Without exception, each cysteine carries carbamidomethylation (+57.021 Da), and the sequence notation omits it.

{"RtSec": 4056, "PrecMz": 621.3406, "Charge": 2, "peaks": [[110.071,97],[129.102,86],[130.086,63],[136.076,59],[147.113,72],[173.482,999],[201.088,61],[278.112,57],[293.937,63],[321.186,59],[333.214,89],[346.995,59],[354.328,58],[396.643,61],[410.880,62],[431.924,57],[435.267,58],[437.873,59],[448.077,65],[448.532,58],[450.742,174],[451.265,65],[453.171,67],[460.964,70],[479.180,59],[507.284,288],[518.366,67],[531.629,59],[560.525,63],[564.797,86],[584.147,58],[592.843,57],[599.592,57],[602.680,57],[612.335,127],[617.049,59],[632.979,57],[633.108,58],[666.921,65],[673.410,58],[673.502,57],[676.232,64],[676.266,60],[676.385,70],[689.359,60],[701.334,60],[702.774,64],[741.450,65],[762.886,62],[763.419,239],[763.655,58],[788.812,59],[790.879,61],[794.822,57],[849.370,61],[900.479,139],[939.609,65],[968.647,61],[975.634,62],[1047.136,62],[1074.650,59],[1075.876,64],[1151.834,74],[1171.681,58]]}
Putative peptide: LDLHSTIESVK
Confidence: near certain
Also possible: none close
Mods: none
Bond coverage: 7 of 10
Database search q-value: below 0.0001
Taxon: Chlamydomonas reinhardtii
Observed mass: 1240.667 Da
Labelled peaks: y1 = 147.11, y3 = 333.21, y6 = 676.39, y7 = 763.42, y8 = 900.48, y8^2 = 450.74, y9^2 = 507.28, y10^2 = 564.80, y1-H2O = 129.10, y1-NH3 = 130.09, p-H2O^2 = 612.34, Imm-H = 110.07

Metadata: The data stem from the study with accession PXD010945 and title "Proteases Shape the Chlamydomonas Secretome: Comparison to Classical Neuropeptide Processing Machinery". Origin (species): Chlamydomonas reinhardtii. The sample: material: soluble secretome of mating gametes; extract: SDS-PAGE gel slice, tryptic digest. The digestion used trypsin. Acquisition details: instrument Orbitrap Fusion, fragmentation HCD.